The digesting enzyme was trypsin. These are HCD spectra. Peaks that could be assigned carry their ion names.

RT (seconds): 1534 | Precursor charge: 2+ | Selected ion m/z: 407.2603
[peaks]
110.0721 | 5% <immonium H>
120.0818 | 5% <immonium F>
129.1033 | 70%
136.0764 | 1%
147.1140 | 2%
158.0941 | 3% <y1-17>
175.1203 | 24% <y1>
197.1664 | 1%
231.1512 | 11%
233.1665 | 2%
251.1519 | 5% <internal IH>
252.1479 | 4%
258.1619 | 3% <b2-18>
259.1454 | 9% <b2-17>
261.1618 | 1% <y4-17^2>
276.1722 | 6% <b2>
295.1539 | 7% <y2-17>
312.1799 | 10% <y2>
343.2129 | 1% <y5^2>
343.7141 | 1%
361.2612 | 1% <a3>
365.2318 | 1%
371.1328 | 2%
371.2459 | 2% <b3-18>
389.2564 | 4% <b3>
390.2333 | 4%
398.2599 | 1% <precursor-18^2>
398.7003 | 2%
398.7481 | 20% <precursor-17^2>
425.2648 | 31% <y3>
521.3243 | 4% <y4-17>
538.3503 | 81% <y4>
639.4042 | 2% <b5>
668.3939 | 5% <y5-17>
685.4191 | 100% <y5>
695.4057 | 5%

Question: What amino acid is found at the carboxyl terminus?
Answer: Arginine, R.

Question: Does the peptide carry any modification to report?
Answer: No, there is none to report.

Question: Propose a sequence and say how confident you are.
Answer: KFIIHR
Confidence: almost certain

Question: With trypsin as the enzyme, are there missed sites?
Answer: The missed-cleavage count is 1, with no cut after K1.

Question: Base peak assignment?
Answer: It is y5 at m/z 685.4191: the last 5 residues (FIIHR), charge 1+.

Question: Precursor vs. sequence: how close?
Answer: The theoretical m/z is 407.2583, which gives an error of +4.9 ppm.